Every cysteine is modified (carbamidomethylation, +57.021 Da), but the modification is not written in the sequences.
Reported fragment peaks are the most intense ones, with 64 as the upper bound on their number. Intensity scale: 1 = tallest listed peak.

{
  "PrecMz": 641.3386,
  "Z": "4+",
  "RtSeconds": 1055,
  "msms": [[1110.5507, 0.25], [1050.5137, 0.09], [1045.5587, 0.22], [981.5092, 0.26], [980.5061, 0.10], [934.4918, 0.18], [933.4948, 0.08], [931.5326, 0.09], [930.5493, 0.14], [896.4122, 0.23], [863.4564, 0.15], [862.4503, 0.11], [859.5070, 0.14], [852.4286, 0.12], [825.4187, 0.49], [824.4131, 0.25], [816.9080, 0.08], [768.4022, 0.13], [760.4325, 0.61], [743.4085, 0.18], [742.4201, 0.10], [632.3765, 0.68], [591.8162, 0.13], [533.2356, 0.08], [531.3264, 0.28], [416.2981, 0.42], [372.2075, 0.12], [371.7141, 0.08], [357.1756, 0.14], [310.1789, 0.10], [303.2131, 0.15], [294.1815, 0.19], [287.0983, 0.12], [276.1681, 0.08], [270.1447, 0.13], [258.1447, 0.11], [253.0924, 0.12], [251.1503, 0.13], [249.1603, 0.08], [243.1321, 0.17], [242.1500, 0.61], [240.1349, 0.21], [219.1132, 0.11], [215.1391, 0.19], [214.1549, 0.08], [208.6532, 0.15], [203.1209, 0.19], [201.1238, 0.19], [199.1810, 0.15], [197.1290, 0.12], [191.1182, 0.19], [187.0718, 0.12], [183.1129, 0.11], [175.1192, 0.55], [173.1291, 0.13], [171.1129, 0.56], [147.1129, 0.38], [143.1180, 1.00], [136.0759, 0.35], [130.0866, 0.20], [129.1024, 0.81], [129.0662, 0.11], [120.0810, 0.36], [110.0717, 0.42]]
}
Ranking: {"AGLLEQ[+0.9840]KEM[+15.9949]LHLHDAVQTDLKR": "85%"}
Formula: C110H184N32O36S
Theoretical neutral mass: 2561.3272 Da
Precursor mass error: -0.7 ppm
Explained intensity: 37%
Cleavages seen: 12 of 21
Measured neutral mass: 2561.325 Da
Marked peaks: Imm-H 110.0717 | b2 129.0662 | y1 175.1192 | y3²⁺ 208.6532 | a3 214.1549 | b3 242.1500 | y2 303.2131 | y6-H2O²⁺ 371.7141 | y6-NH3²⁺ 372.2075 | y3 416.2981 | y4 531.3264 | y10²⁺ 591.8162 | y5 632.3765 | y6-H2O 742.4201 | y6-NH3 743.4085 | y6 760.4325 | b14²⁺ 816.9080 | b15²⁺ 852.4286 | y7 859.5070 | y8 930.5493 | y9 1045.5587

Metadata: The digesting enzyme was trypsin. The instrument used was Q Exactive.